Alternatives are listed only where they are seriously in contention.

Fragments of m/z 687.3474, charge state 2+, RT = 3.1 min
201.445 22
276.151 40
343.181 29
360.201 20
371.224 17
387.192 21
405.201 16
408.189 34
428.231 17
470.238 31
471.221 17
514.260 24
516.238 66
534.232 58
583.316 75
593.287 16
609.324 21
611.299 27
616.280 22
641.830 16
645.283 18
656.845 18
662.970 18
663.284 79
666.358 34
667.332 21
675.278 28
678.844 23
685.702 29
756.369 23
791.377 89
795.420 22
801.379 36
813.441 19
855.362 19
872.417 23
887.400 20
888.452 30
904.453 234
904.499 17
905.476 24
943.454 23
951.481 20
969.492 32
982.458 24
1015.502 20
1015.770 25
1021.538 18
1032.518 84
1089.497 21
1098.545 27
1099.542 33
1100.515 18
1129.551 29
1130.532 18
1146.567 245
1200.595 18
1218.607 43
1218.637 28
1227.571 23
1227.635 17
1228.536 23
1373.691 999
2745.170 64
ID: [+57.0215]-VANQIKEEEEK
P(correct): 70%
Observed mass: 1372.680 Da
Annotation: {"y2": 276.151, "y3-H2O": 387.192, "y3": 405.201, "b4": 470.238, "y4-H2O": 516.238, "y4": 534.232, "b5": 583.316, "y5-H2O": 645.283, "y5": 663.284, "precursor-NH3^2+": 678.844, "y6": 791.377, "y7": 904.453, "b8-H2O": 951.481, "b8": 969.492, "y8-NH3": 1015.502, "y8": 1032.518, "b9": 1098.545, "b9 M+1": 1099.542, "y9-NH3": 1129.551, "y9": 1146.567, "y10-NH3": 1200.595, "b10": 1227.571, "precursor": 1373.691}

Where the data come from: Sampled organism(s): Mus musculus. Protein digestion was performed with trypsin. Spectrometer: timsTOF Pro.